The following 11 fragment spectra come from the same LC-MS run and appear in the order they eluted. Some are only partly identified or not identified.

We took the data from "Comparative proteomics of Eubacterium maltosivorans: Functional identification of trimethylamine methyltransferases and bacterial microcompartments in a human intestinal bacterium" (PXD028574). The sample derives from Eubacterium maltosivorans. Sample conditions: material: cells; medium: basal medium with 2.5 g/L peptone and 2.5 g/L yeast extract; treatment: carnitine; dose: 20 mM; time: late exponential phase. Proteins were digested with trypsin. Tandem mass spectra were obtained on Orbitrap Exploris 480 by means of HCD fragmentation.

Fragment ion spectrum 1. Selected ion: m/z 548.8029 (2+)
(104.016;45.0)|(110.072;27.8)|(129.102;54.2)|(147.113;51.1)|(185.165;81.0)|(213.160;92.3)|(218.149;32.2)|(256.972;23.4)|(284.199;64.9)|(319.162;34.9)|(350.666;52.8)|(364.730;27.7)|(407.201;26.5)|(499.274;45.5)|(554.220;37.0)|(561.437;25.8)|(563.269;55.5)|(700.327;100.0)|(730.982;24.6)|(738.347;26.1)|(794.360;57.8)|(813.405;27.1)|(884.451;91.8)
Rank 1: VLAIHTDEAK (prob. 0.99)
Backbone bonds with an ion: 7 of 9; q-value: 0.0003; Organism: Eubacterium maltosivorans; Residues whose order the peaks leave open: T6-E8
Peaks accounted for:
(104.016;45.0) = none|(110.072;27.8) = imm(H)|(129.102;54.2) = y1-H2O|(147.113;51.1) = y1|(185.165;81.0) = a2|(213.160;92.3) = b2|(218.149;32.2) = y2|(256.972;23.4) = none|(284.199;64.9) = b3|(319.162;34.9) = none|(350.666;52.8) = y6 2+|(364.730;27.7) = none|(407.201;26.5) = y7 2+|(499.274;45.5) = y9 2+|(554.220;37.0) = none|(561.437;25.8) = none|(563.269;55.5) = y5|(700.327;100.0) = y6|(730.982;24.6) = none|(738.347;26.1) = none|(794.360;57.8) = none|(813.405;27.1) = y7|(884.451;91.8) = y8

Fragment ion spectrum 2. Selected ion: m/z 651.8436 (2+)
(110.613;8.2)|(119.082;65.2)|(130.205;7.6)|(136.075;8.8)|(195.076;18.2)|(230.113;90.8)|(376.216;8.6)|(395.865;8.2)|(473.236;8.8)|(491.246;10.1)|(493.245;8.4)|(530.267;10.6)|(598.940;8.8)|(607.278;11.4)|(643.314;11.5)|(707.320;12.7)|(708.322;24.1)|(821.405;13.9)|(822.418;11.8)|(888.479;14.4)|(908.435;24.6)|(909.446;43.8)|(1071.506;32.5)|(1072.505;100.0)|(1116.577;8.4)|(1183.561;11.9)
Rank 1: SVEVMVKGPGSGR (prob. 0.90)
Backbone bonds with an ion: 3 of 12; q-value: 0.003; Organism: Eubacterium maltosivorans; Residues whose order the peaks leave open: S1-V2, E3-V4, M5-K7, G8-R13
Peaks accounted for:
(110.613;8.2) = none|(119.082;65.2) = none|(130.205;7.6) = none|(136.075;8.8) = none|(195.076;18.2) = none|(230.113;90.8) = none|(376.216;8.6) = none|(395.865;8.2) = none|(473.236;8.8) = none|(491.246;10.1) = none|(493.245;8.4) = none|(530.267;10.6) = y6|(598.940;8.8) = none|(607.278;11.4) = none|(643.314;11.5) = none|(707.320;12.7) = none|(708.322;24.1) = none|(821.405;13.9) = none|(822.418;11.8) = none|(888.479;14.4) = y9|(908.435;24.6) = none|(909.446;43.8) = none|(1071.506;32.5) = none|(1072.505;100.0) = none|(1116.577;8.4) = y11|(1183.561;11.9) = none

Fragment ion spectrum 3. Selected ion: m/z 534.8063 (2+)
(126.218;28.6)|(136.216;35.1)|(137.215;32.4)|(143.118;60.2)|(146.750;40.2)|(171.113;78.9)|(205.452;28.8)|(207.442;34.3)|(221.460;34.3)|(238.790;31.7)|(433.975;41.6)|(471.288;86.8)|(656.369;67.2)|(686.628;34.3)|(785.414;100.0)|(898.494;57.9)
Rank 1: AVIENAPNLK (prob. 0.90)
Backbone bonds with an ion: 4 of 9; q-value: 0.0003; Organism: Eubacterium maltosivorans; Residues whose order the peaks leave open: A1-V2, N5-A6, P7-K10
Peaks accounted for:
(126.218;28.6) = none|(136.216;35.1) = none|(137.215;32.4) = none|(143.118;60.2) = a2|(146.750;40.2) = none|(171.113;78.9) = b2|(205.452;28.8) = none|(207.442;34.3) = none|(221.460;34.3) = none|(238.790;31.7) = none|(433.975;41.6) = none|(471.288;86.8) = y4|(656.369;67.2) = y6|(686.628;34.3) = none|(785.414;100.0) = y7|(898.494;57.9) = y8

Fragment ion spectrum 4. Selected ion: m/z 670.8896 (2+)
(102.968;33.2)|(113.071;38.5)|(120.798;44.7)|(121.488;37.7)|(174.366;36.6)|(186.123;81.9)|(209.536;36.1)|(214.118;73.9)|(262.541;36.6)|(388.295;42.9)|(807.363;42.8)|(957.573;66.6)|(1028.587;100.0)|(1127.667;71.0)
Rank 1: NVVAGANPMVLKK (prob. 0.90)
Backbone bonds with an ion: 4 of 12; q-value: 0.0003; Organism: Eubacterium maltosivorans; Residues whose order the peaks leave open: N1-V2, G5-V10, L11-K13
Peaks accounted for:
(102.968;33.2) = none|(113.071;38.5) = none|(120.798;44.7) = none|(121.488;37.7) = none|(174.366;36.6) = none|(186.123;81.9) = a2|(209.536;36.1) = none|(214.118;73.9) = b2|(262.541;36.6) = none|(388.295;42.9) = y3|(807.363;42.8) = none|(957.573;66.6) = y9|(1028.587;100.0) = y10|(1127.667;71.0) = y11

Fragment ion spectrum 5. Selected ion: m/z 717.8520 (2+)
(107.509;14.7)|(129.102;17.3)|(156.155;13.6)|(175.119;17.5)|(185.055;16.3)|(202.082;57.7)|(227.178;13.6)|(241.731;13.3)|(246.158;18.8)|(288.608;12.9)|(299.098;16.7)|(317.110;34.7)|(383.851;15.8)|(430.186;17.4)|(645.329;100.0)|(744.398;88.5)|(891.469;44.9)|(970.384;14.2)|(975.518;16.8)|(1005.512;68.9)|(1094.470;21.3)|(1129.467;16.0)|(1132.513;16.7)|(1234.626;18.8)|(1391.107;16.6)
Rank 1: NSDLNFVGNVEAR (prob. 0.99)
Backbone bonds with an ion: 8 of 12; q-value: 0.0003; Organism: Eubacterium maltosivorans; Residues whose order the peaks leave open: N1-S2, G8-E11
Peaks accounted for:
(107.509;14.7) = none|(129.102;17.3) = none|(156.155;13.6) = none|(175.119;17.5) = y1|(185.055;16.3) = b2-NH3|(202.082;57.7) = b2|(227.178;13.6) = none|(241.731;13.3) = none|(246.158;18.8) = y2|(288.608;12.9) = none|(299.098;16.7) = b3-H2O|(317.110;34.7) = b3|(383.851;15.8) = none|(430.186;17.4) = none|(645.329;100.0) = y6|(744.398;88.5) = y7|(891.469;44.9) = y8|(970.384;14.2) = none|(975.518;16.8) = none|(1005.512;68.9) = y9|(1094.470;21.3) = none|(1129.467;16.0) = none|(1132.513;16.7) = none|(1234.626;18.8) = none|(1391.107;16.6) = none

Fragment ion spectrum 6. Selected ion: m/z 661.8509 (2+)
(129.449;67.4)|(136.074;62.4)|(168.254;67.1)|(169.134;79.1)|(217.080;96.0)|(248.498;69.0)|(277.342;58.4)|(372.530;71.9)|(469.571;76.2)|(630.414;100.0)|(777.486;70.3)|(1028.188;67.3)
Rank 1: TDNTNFALLVSK (prob. 0.90)
Backbone bonds with an ion: 3 of 11; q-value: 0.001; Organism: Eubacterium maltosivorans; Residues whose order the peaks leave open: T1-D2, N3-N5, A7-K12
Peaks accounted for:
(129.449;67.4) = none|(136.074;62.4) = none|(168.254;67.1) = none|(169.134;79.1) = none|(217.080;96.0) = b2|(248.498;69.0) = none|(277.342;58.4) = none|(372.530;71.9) = none|(469.571;76.2) = none|(630.414;100.0) = y6|(777.486;70.3) = y7|(1028.188;67.3) = none

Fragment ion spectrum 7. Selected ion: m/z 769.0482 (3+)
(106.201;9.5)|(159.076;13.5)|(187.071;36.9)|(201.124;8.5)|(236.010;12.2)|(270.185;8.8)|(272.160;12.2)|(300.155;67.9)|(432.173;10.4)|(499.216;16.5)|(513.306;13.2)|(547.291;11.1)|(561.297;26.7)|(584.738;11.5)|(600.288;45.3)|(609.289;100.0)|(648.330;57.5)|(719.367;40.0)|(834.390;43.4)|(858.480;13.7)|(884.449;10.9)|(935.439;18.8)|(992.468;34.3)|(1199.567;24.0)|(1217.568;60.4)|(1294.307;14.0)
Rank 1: GELLGAFGLTEPGAGTDASGQQTK (prob. 0.90)
Backbone bonds with an ion: 9 of 23; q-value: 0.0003; Organism: Eubacterium maltosivorans; Residues whose order the peaks leave open: G1-E2, L4-E11, P12-A14, G20-K24
Peaks accounted for:
(106.201;9.5) = none|(159.076;13.5) = a2|(187.071;36.9) = b2|(201.124;8.5) = none|(236.010;12.2) = none|(270.185;8.8) = none|(272.160;12.2) = a3|(300.155;67.9) = b3|(432.173;10.4) = none|(499.216;16.5) = int(PGAGTD)|(513.306;13.2) = none|(547.291;11.1) = none|(561.297;26.7) = y5|(584.738;11.5) = none|(600.288;45.3) = y13-H2O 2+|(609.289;100.0) = y13 2+|(648.330;57.5) = y6|(719.367;40.0) = y7|(834.390;43.4) = y8|(858.480;13.7) = none|(884.449;10.9) = none|(935.439;18.8) = y9|(992.468;34.3) = y10|(1199.567;24.0) = y13-H2O|(1217.568;60.4) = y13|(1294.307;14.0) = none

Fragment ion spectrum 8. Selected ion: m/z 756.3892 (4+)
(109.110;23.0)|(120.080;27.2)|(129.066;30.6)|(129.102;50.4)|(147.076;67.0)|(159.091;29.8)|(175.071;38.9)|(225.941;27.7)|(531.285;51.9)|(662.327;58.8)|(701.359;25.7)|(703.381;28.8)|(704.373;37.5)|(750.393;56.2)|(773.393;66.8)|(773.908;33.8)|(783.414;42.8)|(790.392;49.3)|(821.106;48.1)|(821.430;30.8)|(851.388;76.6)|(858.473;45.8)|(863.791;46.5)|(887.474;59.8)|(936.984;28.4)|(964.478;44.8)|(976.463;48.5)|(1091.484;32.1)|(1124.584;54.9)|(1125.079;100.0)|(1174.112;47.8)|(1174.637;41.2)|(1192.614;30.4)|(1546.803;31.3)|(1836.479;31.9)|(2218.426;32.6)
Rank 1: SSSTAELVFNDVKVPKENLLGEEGQGFK (prob. 0.90)
Backbone bonds with an ion: 8 of 27; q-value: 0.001; Organism: Eubacterium maltosivorans; Residues whose order the peaks leave open: S3-T4, E6-L7, F9-V14, P15-L19, G21-K28
Peaks accounted for:
(109.110;23.0) = none|(120.080;27.2) = imm(F)|(129.066;30.6) = none|(129.102;50.4) = y1-H2O|(147.076;67.0) = a2|(159.091;29.8) = none|(175.071;38.9) = b2|(225.941;27.7) = none|(531.285;51.9) = none|(662.327;58.8) = none|(701.359;25.7) = none|(703.381;28.8) = none|(704.373;37.5) = none|(750.393;56.2) = none|(773.393;66.8) = y14 2+|(773.908;33.8) = none|(783.414;42.8) = none|(790.392;49.3) = none|(821.106;48.1) = none|(821.430;30.8) = none|(851.388;76.6) = y8|(858.473;45.8) = none|(863.791;46.5) = y23 3+|(887.474;59.8) = y24 3+|(936.984;28.4) = none|(964.478;44.8) = y9|(976.463;48.5) = none|(1091.484;32.1) = none|(1124.584;54.9) = y20 2+|(1125.079;100.0) = y20 2+ isotope|(1174.112;47.8) = y21 2+|(1174.637;41.2) = none|(1192.614;30.4) = none|(1546.803;31.3) = none|(1836.479;31.9) = none|(2218.426;32.6) = none

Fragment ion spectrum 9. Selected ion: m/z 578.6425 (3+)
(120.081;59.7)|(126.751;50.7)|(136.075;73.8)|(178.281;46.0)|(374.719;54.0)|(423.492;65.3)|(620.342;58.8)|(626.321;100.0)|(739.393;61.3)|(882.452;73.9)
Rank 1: KTYNLFDIIYSGTAK (prob. 0.90)
Backbone bonds with an ion: 4 of 14; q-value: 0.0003; Organism: Eubacterium maltosivorans; Residues whose order the peaks leave open: K1-L5, F6-D7, Y10-K15
Peaks accounted for:
(120.081;59.7) = imm(F)|(126.751;50.7) = none|(136.075;73.8) = imm(Y)|(178.281;46.0) = none|(374.719;54.0) = none|(423.492;65.3) = none|(620.342;58.8) = b5|(626.321;100.0) = y6|(739.393;61.3) = y7|(882.452;73.9) = b7

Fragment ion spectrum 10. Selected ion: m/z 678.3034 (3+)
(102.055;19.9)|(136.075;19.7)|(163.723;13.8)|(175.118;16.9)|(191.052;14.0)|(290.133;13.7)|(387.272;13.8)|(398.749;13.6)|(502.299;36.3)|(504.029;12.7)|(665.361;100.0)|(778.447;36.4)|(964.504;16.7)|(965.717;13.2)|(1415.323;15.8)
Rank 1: MWNYESEEDALYDVLR (prob. 0.90)
Backbone bonds with an ion: 6 of 15; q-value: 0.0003; Organism: Eubacterium maltosivorans; Residues whose order the peaks leave open: M1-E8, D9-A10, V14-L15
Peaks accounted for:
(102.055;19.9) = imm(E)|(136.075;19.7) = imm(Y)|(163.723;13.8) = none|(175.118;16.9) = y1|(191.052;14.0) = none|(290.133;13.7) = a2|(387.272;13.8) = y3|(398.749;13.6) = none|(502.299;36.3) = y4|(504.029;12.7) = none|(665.361;100.0) = y5|(778.447;36.4) = y6|(964.504;16.7) = y8|(965.717;13.2) = none|(1415.323;15.8) = none

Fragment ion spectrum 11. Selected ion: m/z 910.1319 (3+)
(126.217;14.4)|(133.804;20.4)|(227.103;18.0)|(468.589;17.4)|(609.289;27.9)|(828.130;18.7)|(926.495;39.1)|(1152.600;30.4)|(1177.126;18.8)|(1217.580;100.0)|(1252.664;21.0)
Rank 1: LGMHFVAVAPEVLFPEESLVQEMR (prob. 0.60)
Peaks accounted for:
(126.217;14.4) = none|(133.804;20.4) = none|(227.103;18.0) = int(PE)|(468.589;17.4) = none|(609.289;27.9) = y10 2+|(828.130;18.7) = none|(926.495;39.1) = b9|(1152.600;30.4) = b11|(1177.126;18.8) = none|(1217.580;100.0) = y10|(1252.664;21.0) = none